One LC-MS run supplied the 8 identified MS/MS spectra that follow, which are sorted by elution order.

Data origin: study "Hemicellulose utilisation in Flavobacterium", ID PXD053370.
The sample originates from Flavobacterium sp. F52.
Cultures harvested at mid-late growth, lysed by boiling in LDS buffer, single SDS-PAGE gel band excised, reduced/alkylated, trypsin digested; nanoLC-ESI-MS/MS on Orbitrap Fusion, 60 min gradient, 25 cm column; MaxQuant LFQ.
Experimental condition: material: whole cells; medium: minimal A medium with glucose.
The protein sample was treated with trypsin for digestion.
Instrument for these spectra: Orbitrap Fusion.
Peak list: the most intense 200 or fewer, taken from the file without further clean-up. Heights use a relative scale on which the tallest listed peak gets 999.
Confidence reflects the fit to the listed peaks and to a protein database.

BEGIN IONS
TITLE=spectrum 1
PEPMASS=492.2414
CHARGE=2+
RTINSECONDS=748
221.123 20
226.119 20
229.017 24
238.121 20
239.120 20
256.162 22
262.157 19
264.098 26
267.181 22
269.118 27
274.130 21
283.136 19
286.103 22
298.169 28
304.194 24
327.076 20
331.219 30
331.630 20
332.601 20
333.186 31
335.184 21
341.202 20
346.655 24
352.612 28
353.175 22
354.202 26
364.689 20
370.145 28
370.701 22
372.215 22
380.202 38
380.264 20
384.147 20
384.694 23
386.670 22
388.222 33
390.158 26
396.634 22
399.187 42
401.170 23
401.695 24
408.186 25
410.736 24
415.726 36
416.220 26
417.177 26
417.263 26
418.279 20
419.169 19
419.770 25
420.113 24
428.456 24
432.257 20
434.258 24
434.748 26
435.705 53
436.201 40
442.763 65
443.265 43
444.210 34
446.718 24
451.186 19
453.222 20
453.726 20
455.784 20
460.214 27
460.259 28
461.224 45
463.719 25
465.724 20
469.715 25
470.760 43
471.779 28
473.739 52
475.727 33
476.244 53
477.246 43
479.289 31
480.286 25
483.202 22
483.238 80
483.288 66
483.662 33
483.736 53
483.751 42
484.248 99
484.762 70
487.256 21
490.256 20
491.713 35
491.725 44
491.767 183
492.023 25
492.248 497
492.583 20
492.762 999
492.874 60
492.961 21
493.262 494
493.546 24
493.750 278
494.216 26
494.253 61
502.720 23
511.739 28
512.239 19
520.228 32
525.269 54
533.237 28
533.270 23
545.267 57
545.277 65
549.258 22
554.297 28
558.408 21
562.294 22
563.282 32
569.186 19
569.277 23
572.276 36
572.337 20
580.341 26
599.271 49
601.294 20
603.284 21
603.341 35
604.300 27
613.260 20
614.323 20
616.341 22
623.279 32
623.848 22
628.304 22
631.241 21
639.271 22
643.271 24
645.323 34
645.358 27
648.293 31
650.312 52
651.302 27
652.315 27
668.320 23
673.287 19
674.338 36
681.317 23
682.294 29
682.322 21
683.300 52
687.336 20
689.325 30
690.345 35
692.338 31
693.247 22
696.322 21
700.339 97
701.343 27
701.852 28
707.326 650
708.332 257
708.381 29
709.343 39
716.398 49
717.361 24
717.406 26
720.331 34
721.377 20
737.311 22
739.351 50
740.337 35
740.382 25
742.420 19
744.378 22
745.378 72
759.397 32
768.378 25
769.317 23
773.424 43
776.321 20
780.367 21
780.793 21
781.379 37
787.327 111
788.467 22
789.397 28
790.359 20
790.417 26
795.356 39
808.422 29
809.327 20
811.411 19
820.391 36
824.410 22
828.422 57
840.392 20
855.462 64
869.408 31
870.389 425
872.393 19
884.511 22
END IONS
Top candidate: IYGSETASR
Posterior probability: 0.99
Explained peaks:
262.16	y2
333.19	y3
563.28	y5
650.31	y6
707.33	y7
870.39	y8
435.71	y8 2+
651.30	b6
416.22	y4-H2O
545.27	y5-H2O
689.33	y7-H2O
483.24	p-H2O 2+
492.25	p 2+
483.74	p-H2O 2+ isotope
708.33	y7 isotope

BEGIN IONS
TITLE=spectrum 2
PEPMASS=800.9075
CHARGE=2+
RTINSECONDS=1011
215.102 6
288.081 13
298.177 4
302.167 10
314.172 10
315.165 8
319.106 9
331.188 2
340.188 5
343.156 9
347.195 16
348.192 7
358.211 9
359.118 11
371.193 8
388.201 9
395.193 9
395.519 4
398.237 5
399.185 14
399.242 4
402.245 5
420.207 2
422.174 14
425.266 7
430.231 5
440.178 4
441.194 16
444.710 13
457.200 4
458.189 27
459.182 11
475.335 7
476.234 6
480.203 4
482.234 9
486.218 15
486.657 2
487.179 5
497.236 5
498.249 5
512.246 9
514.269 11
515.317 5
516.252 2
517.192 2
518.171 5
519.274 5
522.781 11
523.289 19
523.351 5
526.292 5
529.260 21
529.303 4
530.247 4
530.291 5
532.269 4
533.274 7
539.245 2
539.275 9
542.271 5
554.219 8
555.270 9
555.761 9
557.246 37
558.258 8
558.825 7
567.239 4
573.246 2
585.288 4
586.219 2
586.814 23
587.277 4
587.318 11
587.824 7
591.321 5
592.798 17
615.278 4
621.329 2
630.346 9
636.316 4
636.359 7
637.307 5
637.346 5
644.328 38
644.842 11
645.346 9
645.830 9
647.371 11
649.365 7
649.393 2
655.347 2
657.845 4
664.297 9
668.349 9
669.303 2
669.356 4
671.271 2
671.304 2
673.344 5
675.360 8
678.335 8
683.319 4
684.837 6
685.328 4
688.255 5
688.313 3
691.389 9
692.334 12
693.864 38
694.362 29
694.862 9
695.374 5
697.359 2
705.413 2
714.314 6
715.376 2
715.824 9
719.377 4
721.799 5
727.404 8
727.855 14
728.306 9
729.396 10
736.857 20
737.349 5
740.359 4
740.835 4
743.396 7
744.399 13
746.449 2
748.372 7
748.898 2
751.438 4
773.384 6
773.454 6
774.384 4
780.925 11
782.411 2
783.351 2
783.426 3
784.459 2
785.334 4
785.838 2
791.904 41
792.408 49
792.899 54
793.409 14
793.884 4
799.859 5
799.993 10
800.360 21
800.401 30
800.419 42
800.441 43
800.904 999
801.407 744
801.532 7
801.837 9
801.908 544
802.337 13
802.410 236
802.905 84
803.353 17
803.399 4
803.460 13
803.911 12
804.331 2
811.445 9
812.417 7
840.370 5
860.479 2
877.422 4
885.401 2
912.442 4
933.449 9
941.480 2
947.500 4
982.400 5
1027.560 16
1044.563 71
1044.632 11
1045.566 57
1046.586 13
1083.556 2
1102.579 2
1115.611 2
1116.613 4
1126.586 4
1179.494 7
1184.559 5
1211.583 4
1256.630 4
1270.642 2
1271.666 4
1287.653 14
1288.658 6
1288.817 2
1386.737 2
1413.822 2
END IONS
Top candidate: DVVDGAPSNVKEGVSK
Posterior probability: 0.99
Explained peaks:
519.27	y5
647.37	y6
860.48	y8
947.50	y9
1044.56	y10
522.78	y10 2+
1115.61	y11
586.81	y12 2+
1287.65	y13
644.33	y13 2+
693.86	y14 2+
743.40	y15 2+
215.10	b2
314.17	b3
486.22	b5
1211.58	b12
727.86	b15 2+
630.35	y6-NH3
514.27	y10-NH3 2+
539.25	b6-H2O
791.90	p-H2O 2+
800.90	p 2+
315.17	int KEG
371.19	int VVDG
526.29	int PSNVK
587.32	y12 2+ isotope
587.82	y12 2+ 2nd isotope
694.36	y14 2+ isotope
694.86	y14 2+ 2nd isotope
792.41	p-H2O 2+ isotope
801.41	p 2+ isotope
801.91	p 2+ 2nd isotope
802.41	p 2+ 3rd isotope
1045.57	y10 isotope
1288.66	y13 isotope

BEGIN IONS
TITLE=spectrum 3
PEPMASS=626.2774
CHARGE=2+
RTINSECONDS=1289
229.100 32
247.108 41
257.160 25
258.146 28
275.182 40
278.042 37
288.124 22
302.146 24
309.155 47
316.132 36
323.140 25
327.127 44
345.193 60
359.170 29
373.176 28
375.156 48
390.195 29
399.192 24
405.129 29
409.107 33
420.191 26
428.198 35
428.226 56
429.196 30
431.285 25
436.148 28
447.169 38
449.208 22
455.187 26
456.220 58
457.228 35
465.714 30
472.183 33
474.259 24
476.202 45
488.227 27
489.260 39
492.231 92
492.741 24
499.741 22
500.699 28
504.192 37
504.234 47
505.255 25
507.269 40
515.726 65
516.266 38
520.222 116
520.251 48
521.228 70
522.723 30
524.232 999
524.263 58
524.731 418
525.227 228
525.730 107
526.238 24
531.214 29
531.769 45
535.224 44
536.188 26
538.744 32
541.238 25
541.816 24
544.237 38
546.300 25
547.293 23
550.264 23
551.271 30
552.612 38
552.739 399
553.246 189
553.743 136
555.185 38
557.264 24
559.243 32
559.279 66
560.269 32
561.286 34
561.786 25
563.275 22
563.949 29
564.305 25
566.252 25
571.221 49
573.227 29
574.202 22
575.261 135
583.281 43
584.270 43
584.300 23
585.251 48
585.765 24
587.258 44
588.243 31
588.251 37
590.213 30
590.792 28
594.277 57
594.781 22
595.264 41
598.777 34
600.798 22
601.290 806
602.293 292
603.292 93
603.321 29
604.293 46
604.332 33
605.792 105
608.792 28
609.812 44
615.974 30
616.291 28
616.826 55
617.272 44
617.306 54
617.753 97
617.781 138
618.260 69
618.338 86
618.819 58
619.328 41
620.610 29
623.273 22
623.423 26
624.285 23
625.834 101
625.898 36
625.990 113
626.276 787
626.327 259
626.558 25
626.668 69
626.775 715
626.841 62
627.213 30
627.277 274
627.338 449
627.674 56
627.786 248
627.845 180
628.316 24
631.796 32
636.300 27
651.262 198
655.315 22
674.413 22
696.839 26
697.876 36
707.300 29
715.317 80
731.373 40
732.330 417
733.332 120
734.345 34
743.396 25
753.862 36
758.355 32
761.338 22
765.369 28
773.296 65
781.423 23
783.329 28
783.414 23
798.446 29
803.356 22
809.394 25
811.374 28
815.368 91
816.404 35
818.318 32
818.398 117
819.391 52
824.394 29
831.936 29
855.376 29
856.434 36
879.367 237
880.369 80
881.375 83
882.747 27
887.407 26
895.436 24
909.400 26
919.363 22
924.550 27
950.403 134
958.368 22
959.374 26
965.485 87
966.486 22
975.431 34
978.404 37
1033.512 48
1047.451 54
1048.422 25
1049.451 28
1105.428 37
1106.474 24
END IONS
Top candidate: FGPAM(+15.99)MPGGDQK
Posterior probability: 0.99
Explained peaks:
390.20	y3
504.23	y5
601.29	y6
732.33	y7
879.37	y8
950.40	y9
1047.45	y10
524.23	y10 2+
552.74	y11 2+
302.15	b3
520.22	b5
651.26	b6
1105.43	b11
257.16	y2-H2O
258.15	y2-NH3
373.18	y3-NH3
583.28	y6-H2O
584.27	y6-NH3
815.37	y8-CH4SO
492.23	y10-CH4SO 2+
515.73	y10-NH3 2+
544.24	y11-NH3 2+
456.22	b5-CH4SO
587.26	b6-CH4SO
959.37	b10-H2O
594.28	p-CH4SO 2+
617.27	p-H2O 2+
617.75	p-NH3 2+
626.28	p 2+
229.10	int MP
316.13	int PAM(+15.99)
327.13	int PGGD
447.17	int PAM(+15.99)M
455.19	int PGGDQ
457.23	b5-CH4SO isotope
521.23	b5 isotope
524.73	y10 2+ isotope
594.78	p-CH4SO 2+ isotope
602.29	y6 isotope
603.29	y6 2nd isotope
604.29	y6 3rd isotope
618.26	p-NH3 2+ isotope
733.33	y7 isotope
880.37	y8 isotope
881.38	y8 2nd isotope

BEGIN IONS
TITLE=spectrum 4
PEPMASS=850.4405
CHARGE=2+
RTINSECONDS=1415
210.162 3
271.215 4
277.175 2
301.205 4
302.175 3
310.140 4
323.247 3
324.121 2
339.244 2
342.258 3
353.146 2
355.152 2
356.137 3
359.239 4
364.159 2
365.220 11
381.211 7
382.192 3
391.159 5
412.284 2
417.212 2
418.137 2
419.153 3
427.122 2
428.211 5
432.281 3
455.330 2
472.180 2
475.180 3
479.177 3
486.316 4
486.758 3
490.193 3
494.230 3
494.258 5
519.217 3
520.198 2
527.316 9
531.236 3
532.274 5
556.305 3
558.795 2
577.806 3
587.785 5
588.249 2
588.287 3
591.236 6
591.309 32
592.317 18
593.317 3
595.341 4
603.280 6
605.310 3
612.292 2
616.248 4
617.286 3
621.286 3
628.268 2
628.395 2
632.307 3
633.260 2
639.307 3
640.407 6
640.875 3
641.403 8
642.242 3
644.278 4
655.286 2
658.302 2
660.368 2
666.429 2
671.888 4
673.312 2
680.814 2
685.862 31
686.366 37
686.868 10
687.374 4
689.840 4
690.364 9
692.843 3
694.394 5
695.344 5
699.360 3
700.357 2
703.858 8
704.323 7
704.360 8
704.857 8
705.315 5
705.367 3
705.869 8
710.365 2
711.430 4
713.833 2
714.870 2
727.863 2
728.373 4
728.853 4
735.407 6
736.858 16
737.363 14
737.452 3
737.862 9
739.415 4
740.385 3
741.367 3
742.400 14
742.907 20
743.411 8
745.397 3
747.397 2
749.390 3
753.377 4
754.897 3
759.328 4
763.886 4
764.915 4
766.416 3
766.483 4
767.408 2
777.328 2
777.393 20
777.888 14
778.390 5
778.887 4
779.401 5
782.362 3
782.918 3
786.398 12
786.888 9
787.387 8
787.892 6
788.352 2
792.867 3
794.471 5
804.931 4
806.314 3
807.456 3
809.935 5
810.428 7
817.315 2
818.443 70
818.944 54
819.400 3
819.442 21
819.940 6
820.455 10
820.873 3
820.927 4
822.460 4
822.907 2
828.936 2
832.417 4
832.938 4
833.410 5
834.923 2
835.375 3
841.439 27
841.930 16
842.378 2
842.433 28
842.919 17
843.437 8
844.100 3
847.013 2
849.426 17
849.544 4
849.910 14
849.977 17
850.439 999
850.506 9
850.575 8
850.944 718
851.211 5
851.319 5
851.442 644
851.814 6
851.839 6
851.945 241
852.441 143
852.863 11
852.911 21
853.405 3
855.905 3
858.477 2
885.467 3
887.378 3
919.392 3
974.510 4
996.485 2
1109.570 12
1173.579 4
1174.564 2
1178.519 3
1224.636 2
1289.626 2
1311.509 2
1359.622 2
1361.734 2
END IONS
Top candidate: KVLADLAM(+15.99)NHPEAFK
Posterior probability: 0.99
Explained peaks:
365.22	y3
494.26	y4
591.31	y5
728.37	y6
1173.58	y10
1359.62	y12
736.86	y13 2+
786.40	y14 2+
412.28	b4
527.32	b5
640.41	b6
711.43	b7
858.48	b8
486.76	b9 2+
1109.57	b10
703.86	b13 2+
777.39	b14 2+
710.37	y6-H2O
996.49	y9-CH4SO
727.86	y13-H2O 2+
210.16	b2-H2O
323.25	b3-H2O
794.47	b8-CH4SO
695.34	b13-NH3 2+
818.44	p-CH4SO 2+
841.44	p-H2O 2+
841.93	p-NH3 2+
850.44	p 2+
364.16	int HPE
592.32	y5 isotope
593.32	y5 2nd isotope
704.36	b13 2+ isotope
704.86	b13 2+ 2nd isotope
737.36	y13 2+ isotope
737.86	y13 2+ 2nd isotope
777.89	b14 2+ isotope
778.39	b14 2+ 2nd isotope
778.89	b14 2+ 3rd isotope
818.94	p-CH4SO 2+ isotope
819.44	p-CH4SO 2+ 2nd isotope
819.94	p-CH4SO 2+ 3rd isotope
842.43	p-NH3 2+ isotope
850.94	p 2+ isotope
851.44	p 2+ 2nd isotope
851.95	p 2+ 3rd isotope

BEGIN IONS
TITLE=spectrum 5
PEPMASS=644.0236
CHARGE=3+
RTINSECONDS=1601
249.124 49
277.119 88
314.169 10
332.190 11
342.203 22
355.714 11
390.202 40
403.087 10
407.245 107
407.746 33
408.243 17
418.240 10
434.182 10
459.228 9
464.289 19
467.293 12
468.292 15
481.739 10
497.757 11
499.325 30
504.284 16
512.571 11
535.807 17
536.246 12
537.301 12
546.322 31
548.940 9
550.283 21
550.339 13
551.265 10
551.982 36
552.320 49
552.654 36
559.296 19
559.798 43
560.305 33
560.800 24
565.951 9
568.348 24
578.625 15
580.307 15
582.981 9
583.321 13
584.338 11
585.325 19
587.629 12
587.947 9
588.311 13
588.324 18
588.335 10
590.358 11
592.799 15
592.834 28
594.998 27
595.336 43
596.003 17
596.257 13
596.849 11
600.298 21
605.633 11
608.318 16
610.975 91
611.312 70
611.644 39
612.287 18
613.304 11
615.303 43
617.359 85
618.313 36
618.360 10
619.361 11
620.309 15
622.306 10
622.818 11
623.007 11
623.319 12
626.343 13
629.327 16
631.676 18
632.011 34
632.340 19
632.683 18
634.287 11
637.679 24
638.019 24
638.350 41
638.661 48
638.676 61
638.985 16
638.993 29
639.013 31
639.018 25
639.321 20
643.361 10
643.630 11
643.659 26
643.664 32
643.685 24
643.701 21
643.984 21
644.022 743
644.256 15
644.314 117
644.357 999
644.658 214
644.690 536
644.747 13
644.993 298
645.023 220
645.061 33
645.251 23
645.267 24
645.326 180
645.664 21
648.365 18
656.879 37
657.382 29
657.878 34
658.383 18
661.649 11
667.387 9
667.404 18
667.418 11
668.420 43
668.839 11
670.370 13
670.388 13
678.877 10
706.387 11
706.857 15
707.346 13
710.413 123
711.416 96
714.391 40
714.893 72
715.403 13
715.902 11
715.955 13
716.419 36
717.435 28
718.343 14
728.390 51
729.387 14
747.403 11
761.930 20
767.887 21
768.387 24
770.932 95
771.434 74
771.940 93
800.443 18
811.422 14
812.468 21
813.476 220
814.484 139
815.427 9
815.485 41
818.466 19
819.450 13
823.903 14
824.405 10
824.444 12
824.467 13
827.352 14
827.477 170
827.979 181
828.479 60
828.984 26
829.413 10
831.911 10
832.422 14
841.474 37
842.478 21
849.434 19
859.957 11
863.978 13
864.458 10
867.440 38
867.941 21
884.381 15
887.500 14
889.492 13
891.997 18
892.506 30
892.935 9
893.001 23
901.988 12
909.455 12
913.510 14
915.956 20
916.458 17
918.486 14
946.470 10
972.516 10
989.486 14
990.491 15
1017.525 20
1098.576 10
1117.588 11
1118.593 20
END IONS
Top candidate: FEILDKNEKPVATLQGK
Posterior probability: 0.99
Explained peaks:
332.19	y3
546.32	y5
617.36	y6
716.42	y7
813.48	y8
407.25	y8 2+
535.81	y10 2+
592.83	y11 2+
656.88	y12 2+
714.39	y13 2+
770.93	y14 2+
827.48	y15 2+
892.00	y16 2+
595.00	y16 3+
277.12	b2
390.20	b3
618.31	b5
989.49	b8
1117.59	b9
559.30	b9 2+
863.98	b15 2+
761.93	y14-H2O 2+
818.47	y15-H2O 2+
600.30	b5-H2O
728.39	b6-H2O
550.28	b9-H2O 2+
648.37	b11-H2O 2+
249.12	a2
638.35	p-NH3 3+
644.02	p 3+
342.20	int ILD
407.75	y8 2+ isotope
595.34	y16 3+ isotope
618.36	y6 isotope
644.36	p 3+ isotope
644.69	p 3+ 2nd isotope
645.02	p 3+ 3rd isotope
657.38	y12 2+ isotope
657.88	y12 2+ 2nd isotope
658.38	y12 2+ 3rd isotope
729.39	b6-H2O isotope
771.43	y14 2+ isotope
771.94	y14 2+ 2nd isotope
814.48	y8 isotope
815.49	y8 2nd isotope
827.98	y15 2+ isotope
828.48	y15 2+ 2nd isotope
828.98	y15 2+ 3rd isotope
892.51	y16 2+ isotope
893.00	y16 2+ 2nd isotope
990.49	b8 isotope

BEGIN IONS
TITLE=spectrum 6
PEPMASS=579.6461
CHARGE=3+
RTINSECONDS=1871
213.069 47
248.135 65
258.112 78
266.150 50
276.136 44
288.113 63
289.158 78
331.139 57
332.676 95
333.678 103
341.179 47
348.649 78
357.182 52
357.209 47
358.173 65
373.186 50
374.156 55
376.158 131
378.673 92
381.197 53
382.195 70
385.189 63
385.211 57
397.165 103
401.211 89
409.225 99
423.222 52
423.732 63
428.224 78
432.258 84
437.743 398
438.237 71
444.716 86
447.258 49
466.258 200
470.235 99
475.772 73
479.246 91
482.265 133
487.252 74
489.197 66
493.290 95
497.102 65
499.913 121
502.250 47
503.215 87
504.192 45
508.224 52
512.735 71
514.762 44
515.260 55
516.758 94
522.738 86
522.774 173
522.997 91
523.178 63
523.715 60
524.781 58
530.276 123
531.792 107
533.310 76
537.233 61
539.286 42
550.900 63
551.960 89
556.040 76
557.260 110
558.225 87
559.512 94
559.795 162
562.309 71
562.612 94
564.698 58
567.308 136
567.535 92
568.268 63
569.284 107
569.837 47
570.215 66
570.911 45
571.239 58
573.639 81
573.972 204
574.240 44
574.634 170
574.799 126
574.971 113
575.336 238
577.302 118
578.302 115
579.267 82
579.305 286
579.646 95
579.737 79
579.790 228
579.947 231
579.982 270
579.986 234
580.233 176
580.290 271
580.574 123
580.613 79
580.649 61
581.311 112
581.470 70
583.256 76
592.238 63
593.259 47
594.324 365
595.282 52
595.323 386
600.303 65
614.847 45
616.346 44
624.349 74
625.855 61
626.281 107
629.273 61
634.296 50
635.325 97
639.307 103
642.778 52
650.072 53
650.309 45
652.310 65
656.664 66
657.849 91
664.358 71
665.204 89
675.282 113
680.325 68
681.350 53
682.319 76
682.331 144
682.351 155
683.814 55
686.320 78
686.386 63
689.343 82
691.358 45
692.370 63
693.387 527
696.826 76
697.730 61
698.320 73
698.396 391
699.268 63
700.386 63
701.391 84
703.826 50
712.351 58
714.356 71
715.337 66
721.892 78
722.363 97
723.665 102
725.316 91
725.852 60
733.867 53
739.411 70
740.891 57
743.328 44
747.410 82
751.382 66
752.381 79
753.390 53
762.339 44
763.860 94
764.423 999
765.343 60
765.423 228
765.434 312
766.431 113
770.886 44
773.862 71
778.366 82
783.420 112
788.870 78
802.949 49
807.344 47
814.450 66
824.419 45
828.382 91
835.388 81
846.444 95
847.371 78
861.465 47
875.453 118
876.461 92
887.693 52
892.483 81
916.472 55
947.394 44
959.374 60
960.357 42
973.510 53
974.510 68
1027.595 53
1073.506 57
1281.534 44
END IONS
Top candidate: LKDINNFQAVQATFK
Posterior probability: 0.99
Explained peaks:
466.26	y4
594.32	y5
693.39	y6
764.42	y7
892.48	y8
577.30	y10 2+
357.21	b3
423.22	b7 2+
973.51	b8
487.25	b8 2+
522.77	b9 2+
289.16	y5-NH3 2+
747.41	y7-NH3
875.45	y8-NH3
437.74	y8-H2O 2+
438.24	y8-NH3 2+
682.35	y12-NH3 2+
567.31	b5-NH3
681.35	b6-NH3
341.18	b6-NH3 2+
573.64	p-H2O 3+
573.97	p-NH3 3+
579.65	p 3+
376.16	int NNF
765.42	y7 isotope
765.43	y7 isotope
766.43	y7 2nd isotope
876.46	y8-NH3 isotope

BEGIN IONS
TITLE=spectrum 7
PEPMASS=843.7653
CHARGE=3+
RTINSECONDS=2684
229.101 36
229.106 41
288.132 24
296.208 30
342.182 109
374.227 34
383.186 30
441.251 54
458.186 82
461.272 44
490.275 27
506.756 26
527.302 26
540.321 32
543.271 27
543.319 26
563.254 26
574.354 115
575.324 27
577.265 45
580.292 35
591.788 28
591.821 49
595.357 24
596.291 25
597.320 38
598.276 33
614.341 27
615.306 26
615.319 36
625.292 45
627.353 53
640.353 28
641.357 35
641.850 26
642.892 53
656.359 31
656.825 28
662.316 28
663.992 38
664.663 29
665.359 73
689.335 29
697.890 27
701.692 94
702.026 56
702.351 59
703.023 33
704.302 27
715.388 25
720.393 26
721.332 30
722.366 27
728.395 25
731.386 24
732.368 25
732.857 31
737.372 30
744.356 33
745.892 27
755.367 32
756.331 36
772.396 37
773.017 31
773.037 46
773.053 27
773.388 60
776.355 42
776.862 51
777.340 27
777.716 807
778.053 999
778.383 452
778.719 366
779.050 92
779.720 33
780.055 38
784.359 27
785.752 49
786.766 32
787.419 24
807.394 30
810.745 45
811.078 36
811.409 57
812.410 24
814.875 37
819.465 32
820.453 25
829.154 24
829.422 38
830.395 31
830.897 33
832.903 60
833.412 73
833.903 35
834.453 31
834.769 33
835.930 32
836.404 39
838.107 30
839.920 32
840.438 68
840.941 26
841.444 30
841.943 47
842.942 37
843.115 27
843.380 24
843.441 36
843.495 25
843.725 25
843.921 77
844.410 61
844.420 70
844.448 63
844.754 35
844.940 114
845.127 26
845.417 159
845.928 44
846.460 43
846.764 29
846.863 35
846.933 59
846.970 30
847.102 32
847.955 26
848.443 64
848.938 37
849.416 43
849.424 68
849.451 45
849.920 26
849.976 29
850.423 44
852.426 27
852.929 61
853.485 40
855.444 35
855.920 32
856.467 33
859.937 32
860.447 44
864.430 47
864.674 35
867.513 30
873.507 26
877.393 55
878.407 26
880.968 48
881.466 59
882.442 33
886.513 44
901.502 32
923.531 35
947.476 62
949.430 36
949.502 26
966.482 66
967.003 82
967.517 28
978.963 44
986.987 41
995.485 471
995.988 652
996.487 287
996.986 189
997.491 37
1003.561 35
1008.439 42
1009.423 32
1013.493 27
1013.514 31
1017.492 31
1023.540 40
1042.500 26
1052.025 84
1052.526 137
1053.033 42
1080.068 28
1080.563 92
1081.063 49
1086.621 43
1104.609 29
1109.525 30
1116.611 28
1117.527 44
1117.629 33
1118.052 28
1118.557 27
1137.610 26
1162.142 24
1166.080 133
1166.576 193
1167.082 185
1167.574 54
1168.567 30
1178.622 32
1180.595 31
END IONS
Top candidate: VVPMLPEVLSNFAC(+57.02)SLRPNEEK
Posterior probability: 0.90
Explained peaks:
772.40	y6
732.86	y12 2+
776.36	y13 2+
832.90	y14 2+
882.44	y15 2+
995.49	y17 2+
1052.03	y18 2+
1117.53	y19 2+
1166.08	y20 2+
777.72	y20 3+
810.75	y21 3+
540.32	b5
598.28	y5-H2O
755.37	y6-NH3
986.99	y17-NH3 2+
776.86	y13 2+ isotope
778.05	y20 3+ isotope
778.38	y20 3+ 2nd isotope
778.72	y20 3+ 3rd isotope
811.08	y21 3+ isotope
811.41	y21 3+ 2nd isotope
833.41	y14 2+ isotope
995.99	y17 2+ isotope
996.49	y17 2+ 2nd isotope
996.99	y17 2+ 3rd isotope
1052.53	y18 2+ isotope
1053.03	y18 2+ 2nd isotope
1166.58	y20 2+ isotope
1167.08	y20 2+ 2nd isotope
1167.57	y20 2+ 3rd isotope

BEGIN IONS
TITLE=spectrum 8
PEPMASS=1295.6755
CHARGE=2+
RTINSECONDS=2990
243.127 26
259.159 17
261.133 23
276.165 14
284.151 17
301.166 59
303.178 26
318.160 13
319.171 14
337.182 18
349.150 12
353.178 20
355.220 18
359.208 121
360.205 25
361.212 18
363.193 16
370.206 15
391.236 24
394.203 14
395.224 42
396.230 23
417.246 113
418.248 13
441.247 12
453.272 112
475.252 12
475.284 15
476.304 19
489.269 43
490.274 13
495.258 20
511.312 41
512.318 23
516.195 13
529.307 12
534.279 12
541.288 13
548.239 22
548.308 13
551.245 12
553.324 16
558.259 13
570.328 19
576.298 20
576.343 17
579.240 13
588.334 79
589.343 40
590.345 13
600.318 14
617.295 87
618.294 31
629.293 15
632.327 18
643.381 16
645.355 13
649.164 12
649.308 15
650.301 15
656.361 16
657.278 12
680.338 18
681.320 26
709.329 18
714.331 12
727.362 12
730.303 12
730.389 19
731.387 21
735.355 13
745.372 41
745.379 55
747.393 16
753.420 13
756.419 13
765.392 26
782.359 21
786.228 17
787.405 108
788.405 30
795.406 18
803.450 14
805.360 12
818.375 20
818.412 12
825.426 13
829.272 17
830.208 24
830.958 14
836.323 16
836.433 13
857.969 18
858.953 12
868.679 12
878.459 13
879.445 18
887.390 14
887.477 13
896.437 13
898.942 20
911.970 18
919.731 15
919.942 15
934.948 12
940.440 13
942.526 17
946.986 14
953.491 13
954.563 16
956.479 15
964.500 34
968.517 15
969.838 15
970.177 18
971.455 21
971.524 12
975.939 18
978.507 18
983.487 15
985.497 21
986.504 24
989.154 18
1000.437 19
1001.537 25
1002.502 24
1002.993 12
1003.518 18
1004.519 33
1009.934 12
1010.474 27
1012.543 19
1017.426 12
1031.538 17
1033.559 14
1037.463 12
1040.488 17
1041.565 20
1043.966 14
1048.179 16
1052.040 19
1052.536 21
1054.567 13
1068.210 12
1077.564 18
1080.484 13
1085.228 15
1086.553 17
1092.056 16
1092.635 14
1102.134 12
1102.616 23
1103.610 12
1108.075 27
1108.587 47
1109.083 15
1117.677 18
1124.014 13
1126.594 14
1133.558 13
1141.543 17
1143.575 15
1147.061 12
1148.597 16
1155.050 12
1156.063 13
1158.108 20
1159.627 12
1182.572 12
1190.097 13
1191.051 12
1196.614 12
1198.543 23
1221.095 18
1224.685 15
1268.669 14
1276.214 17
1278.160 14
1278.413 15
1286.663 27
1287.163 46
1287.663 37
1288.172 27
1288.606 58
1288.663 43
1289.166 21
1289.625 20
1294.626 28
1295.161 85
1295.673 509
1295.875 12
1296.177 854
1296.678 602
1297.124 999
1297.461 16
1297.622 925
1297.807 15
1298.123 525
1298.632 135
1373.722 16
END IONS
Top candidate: EFVLVGGTNLNTSGTVTLGIAEGGQR
Posterior probability: 0.90
Explained peaks:
303.18	y2
360.21	y3
617.30	y6
730.39	y7
787.41	y8
1001.54	y10
1108.08	y23 2+
489.27	b4
588.33	b5
645.36	b6
964.50	y20-H2O 2+
1148.60	y24-H2O 2+
570.33	b5-H2O
1012.54	b10-H2O
1126.59	b11-H2O
1286.66	p-H2O 2+
1295.67	p 2+
490.27	b4 isotope
589.34	b5 isotope
590.35	b5 2nd isotope
618.29	y6 isotope
788.41	y8 isotope
1287.16	p-H2O 2+ isotope
1287.66	p-H2O 2+ 2nd isotope
1288.17	p-H2O 2+ 3rd isotope
1296.18	p 2+ isotope
1296.68	p 2+ 2nd isotope